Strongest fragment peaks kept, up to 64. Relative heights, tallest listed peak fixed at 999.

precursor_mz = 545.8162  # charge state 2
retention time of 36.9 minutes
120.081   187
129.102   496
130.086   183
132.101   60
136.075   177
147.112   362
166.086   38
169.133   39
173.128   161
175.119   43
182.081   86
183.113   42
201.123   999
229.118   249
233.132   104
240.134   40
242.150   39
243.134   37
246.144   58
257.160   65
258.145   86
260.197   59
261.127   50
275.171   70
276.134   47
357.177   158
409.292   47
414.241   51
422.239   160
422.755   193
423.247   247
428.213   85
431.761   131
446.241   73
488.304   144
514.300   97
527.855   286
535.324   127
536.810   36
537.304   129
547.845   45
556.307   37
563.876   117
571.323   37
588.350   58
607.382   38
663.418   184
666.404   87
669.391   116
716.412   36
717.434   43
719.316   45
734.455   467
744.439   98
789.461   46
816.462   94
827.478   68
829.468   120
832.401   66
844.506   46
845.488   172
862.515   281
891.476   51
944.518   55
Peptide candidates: {"DLQAKIFQK": "very high, 99%"}
Elemental formula: C50H83N13O14
Calculated mass: 1089.6182 Da
Error: -0.4 ppm
Backbone bonds with an ion: 8 of 8
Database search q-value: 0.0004
Protein match: Pre-mRNA-splicing factor ATP-dependent RNA helicase PRP16 (DHX38, Q92620)
Protein positions: 785-793
Precursor neutral mass: 1089.618 Da
Order not shown by the fragments: none
Fragment matches:
- 120.081: imm F
- 129.102: y1-H2O
- 130.086: y1-NH3
- 147.112: y1
- 201.123: a2
- 229.118: b2
- 242.150: internal LQ
- 257.160: y2-H2O
- 258.145: y2-NH3
- 275.171: y2
- 276.134: internal FQ
- 357.177: b3
- 422.239: y3
- 423.247: y7-NH3^2
- 428.213: b4
- 431.761: y7^2
- 488.304: y8^2
- 535.324: y4
- 536.810: precursor-H2O^2
- 537.304: precursor-NH3^2
- 556.307: b5
- 663.418: y5
- 669.391: b6
- 717.434: y6-NH3
- 734.455: y6
- 816.462: b7
- 845.488: y7-NH3
- 862.515: y7
- 944.518: b8

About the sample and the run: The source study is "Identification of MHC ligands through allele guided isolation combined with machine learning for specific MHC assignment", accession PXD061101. The sample was obtained from Homo sapiens. The sample: strain: LP-1; material: cell line MHC class I immunopeptides; extract: sequential acetonitrile elution (mix). No protease digestion was performed before the peptides were measured. Fragmentation by HCD; spectra measured on Q Exactive.